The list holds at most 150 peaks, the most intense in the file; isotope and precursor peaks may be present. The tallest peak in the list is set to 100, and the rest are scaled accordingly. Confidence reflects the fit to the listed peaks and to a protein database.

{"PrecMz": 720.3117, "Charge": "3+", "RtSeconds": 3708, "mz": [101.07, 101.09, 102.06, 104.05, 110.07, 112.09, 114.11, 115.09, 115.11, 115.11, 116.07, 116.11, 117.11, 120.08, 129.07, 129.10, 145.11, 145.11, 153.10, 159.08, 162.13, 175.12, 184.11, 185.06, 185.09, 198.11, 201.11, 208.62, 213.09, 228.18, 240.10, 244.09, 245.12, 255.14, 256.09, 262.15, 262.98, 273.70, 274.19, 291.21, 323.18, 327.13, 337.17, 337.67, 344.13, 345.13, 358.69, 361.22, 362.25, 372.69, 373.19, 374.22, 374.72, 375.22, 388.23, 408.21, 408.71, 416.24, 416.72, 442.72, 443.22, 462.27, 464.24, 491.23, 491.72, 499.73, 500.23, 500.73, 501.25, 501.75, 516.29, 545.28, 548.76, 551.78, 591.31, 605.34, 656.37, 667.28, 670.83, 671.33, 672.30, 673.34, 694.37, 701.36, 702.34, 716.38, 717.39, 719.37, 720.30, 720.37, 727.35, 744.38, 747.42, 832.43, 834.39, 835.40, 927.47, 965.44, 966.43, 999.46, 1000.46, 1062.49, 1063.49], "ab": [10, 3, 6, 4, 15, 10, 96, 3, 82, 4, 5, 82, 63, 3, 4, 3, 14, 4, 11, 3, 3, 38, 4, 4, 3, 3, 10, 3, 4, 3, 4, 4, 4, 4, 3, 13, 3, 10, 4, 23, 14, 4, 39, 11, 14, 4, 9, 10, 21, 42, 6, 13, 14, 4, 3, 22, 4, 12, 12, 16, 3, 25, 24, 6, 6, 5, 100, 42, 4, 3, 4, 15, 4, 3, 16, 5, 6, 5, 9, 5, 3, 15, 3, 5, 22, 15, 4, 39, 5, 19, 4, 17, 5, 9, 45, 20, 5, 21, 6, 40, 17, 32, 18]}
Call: [+144.1021]-RDEQAAS[+79.9663]DPMDQETVSR - very high, 99%
Calculated mass: 2157.9120 Da
Mass error: +0.6 ppm
Explained intensity: 73%
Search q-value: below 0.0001
Source protein: Protein MON2 homolog (Mon2, Q80TL7)
Protein's organism: Mus musculus
Observed mass: 2157.913 Da
Ions assigned:
- 101.07: imm. Q
- 102.06: imm. E
- 104.05: imm. M
- 112.09: imm. R-NH3
- 114.11: tag reporter
- 115.11: tag reporter
- 115.11: tag reporter
- 116.11: tag reporter
- 117.11: tag reporter
- 145.11: cleaved tag
- 175.12: y1
- 185.09: internal DP-CO
- 208.62: b2 2+
- 213.09: internal DP
- 244.09: internal DQ
- 245.12: y2-NH3
- 262.15: y2
- 337.17: b4 2+
- 337.67: b4 2+ M+1
- 344.13: internal DPM
- 345.13: internal DPM M+1
- 361.22: y3
- 372.69: b5 2+
- 373.19: b5 2+ M+1
- 408.21: b6 2+
- 408.71: b6 2+ M+1
- 416.24: b2
- 442.72: b7-H3PO4 2+
- 443.22: b7-H3PO4 2+ M+1
- 462.27: y4
- 500.23: b8-H3PO4 2+
- 500.73: b8-H3PO4 2+ M+1
- 545.28: b3
- 548.76: b9-H3PO4 2+
- 591.31: y5
- 673.34: b4
- 701.36: y6-H2O
- 702.34: y6-NH3
- 716.38: a5
- 717.39: a5 M+1
- 727.35: b5-NH3
- 744.38: b5
- 834.39: y7
- 835.40: y7 M+1
- 965.44: y8
- 966.43: y8 M+1
- 999.46: b8-H3PO4
- 1000.46: b8-H3PO4 M+1
- 1062.49: y9
- 1063.49: y9 M+1

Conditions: The biological material was derived from Mus musculus. Sample details: material: primary astrocytes; extract: singly phosphorylated peptides; fraction: 2. Digestion protease: trypsin. MS/MS acquired on Q Exactive.